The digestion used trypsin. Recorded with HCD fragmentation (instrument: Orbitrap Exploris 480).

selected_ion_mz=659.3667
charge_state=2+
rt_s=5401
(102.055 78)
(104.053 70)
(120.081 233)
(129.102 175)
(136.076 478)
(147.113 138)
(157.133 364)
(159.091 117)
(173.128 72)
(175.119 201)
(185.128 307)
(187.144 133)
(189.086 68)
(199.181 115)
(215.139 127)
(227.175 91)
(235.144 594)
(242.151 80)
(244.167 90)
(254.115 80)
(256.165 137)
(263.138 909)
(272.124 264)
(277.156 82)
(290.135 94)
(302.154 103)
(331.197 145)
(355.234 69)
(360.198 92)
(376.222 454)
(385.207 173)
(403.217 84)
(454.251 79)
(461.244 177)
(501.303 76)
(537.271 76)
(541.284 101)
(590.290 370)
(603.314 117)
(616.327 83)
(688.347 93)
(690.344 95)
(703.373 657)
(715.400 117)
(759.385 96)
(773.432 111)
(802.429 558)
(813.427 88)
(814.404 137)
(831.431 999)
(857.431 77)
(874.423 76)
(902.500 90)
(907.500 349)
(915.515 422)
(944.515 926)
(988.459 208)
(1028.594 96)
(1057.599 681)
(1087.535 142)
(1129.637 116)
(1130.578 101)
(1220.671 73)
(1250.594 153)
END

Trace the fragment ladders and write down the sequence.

The precursor at m/z 659.3667, charge 2+, has a neutral mass of 1316.719 Da.

y-ion ladder, read starting at the C-terminus, from H2O plus a proton (19.018):
y1 147.113: +128.095 = K
y2 244.167: +97.054 = P
y3 331.197: +87.030 = S
y5 501.303: +170.106 = possibly A + V, or G + L/I
y6 616.327: +115.024 = D
y7 715.400: +99.073 = V
y8 802.429: +87.029 = S
y9 915.515: +113.086 = L/I
y10 1028.594: +113.079 = L/I
y11 1129.637: +101.043 = T
From the last y ion to the intact peptide (MH+): 188.09 = possibly S + T

b ladder as read from the N-terminus, with a proton (1.007) as the base:
b2 189.086: +188.079 = possibly G + M, or S + T
b3 290.135: +101.049 = T
b4 403.217: +113.082 = L/I

Putting the steps together: [gap 188.079]TLLSVD[gap 170.106]SPK. This is not a full sequence. Read L as L or I.

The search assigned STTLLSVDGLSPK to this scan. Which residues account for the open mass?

188.079 = ST (calculated 188.080)
170.106 = GL (calculated 170.106)
Total: 1316.719 Da calculated, 1316.719 Da from the precursor.

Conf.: near certain
Peak labels: 802.429 [y8], 915.515 [y9], 272.124 [b3-H2O], 129.102 [y1-H2O], 385.207 [b4-H2O], 331.197 [y3], 147.113 [y1], 715.400 [y7], 1129.637 [y11], 1028.594 [y10], 290.135 [b3], 244.167 [y2], 403.217 [b4], 616.327 [y6], 501.303 [y5], 189.086 [b2]